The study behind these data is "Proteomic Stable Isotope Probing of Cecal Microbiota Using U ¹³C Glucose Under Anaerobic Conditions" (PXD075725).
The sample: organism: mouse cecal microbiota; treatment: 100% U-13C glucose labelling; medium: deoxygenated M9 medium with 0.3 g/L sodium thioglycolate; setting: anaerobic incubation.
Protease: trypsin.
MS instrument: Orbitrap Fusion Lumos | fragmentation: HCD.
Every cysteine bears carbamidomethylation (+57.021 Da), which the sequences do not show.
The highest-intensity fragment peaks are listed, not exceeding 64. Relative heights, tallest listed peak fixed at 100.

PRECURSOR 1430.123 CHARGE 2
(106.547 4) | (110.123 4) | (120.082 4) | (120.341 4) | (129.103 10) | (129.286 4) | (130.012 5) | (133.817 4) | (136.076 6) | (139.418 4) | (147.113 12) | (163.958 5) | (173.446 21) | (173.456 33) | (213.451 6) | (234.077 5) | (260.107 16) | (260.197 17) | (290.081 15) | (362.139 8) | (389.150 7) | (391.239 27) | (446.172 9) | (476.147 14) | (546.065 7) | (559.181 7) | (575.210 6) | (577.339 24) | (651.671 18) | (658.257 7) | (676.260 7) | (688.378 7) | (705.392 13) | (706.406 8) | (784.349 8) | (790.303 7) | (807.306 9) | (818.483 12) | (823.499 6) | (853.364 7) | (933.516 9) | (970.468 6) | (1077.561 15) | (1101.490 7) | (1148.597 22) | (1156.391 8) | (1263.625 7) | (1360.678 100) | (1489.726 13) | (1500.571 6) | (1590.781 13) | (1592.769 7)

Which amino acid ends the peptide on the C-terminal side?
Lysine (K)

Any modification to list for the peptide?
Yes, it carries oxidation on M9.

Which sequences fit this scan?
VCEGETMSM(ox)DLTEPDAGSDLQSVMLK 90% or VCEGETM(ox)SMDLTEPDAGSDLQSVMLK 5%
The fragments leave the site open.

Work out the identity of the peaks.
- 147.113: y1
- 260.197: y2
- 391.239: y3
- 577.339: y5
- 705.392: y6
- 818.483: y7
- 933.516: y8
- 1077.561: y10
- 1148.597: y11
- 1263.625: y12
- 1360.678: y13
- 1489.726: y14
- 1590.781: y15
- 260.107: b2
- 389.150: b3
- 446.172: b4
- 575.210: b5
- 676.260: b6
- 807.306: b7
- 1156.391: b10
- 129.103: y1-H2O
- 688.378: y6-NH3
- 658.257: b6-H2O
- 290.081: internal CE
- 362.139: internal ETM
- 476.147: internal CEGE

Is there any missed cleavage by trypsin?
The peptide contains none.

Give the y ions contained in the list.
y1, y2, y3, y5, y6, y7, y8, y10, y11, y12, y13, y14 and y15.